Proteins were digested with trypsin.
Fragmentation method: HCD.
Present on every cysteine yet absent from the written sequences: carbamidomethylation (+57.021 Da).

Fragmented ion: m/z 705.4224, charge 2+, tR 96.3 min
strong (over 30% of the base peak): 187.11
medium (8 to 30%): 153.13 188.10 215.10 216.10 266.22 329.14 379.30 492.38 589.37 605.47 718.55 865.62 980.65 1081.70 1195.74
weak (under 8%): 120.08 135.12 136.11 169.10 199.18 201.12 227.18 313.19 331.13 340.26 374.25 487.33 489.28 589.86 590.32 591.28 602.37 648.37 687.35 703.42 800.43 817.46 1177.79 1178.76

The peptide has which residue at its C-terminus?
Lysine, symbol K.

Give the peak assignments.
153.13 y1
266.22 y2
379.30 y3
492.38 y4
605.47 y5
718.55 y6
865.62 y7
980.65 y8
1081.70 y9
1195.74 y10
215.10 b2
329.14 b3
135.12 y1-18
136.11 y1-17
589.37 y10-18^2
589.86 y10-17^2
187.11 a2
188.10 internal NT-28
199.18 internal LL-28
216.10 internal NT
227.18 internal LL
331.13 internal NTD
340.26 internal LLI
374.25 internal FLL
487.33 internal FLLI
489.28 internal DFLL
120.08 imm F

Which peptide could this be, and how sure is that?
DVNTDFLLILLK(+6.02) (confident, 99%)

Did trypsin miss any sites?
None.

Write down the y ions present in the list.
y1, y2, y3, y4, y5, y6, y7, y8, y9 and y10.

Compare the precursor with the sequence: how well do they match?
Expected m/z 705.4209; deviation +2.1 ppm.